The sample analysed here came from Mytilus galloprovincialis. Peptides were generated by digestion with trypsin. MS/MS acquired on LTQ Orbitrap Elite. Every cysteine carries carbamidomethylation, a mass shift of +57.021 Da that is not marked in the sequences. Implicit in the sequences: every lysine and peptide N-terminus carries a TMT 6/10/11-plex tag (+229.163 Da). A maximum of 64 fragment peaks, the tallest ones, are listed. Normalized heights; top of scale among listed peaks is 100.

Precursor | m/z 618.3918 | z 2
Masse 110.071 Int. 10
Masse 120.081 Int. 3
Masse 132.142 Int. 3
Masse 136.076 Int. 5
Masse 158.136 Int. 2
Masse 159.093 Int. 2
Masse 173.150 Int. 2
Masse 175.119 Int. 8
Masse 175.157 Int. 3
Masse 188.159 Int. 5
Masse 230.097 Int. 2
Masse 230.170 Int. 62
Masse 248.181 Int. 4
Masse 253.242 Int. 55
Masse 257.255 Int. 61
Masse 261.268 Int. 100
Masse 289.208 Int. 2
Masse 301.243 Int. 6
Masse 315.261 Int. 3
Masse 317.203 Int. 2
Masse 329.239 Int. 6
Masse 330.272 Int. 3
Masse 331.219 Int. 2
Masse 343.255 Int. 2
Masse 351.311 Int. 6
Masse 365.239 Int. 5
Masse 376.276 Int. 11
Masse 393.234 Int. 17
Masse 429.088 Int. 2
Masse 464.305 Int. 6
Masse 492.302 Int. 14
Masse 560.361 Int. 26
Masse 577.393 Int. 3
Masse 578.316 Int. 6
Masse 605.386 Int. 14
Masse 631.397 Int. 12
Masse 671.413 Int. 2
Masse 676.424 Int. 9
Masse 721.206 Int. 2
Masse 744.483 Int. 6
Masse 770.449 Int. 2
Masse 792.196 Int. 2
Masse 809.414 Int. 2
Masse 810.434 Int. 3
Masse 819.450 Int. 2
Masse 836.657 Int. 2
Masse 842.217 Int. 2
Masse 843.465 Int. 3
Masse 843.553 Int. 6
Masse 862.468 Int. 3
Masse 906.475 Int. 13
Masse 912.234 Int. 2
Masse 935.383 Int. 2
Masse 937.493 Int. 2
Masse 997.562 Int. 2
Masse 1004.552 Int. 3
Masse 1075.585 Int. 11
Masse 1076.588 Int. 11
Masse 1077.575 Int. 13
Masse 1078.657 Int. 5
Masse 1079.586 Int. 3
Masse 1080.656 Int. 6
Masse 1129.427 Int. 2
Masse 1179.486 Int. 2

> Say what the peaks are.
136.076 → immonium Y
230.170 → whole tag
365.239 → a1
376.276 → y1
393.234 → b1
464.305 → a2
492.302 → b2
560.361 → y3
577.393 → a3
605.386 → b3
631.397 → y4
676.424 → b4
744.483 → y5
843.553 → y6

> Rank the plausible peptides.
YVLAPSK (confidence 98%)

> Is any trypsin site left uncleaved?
None present.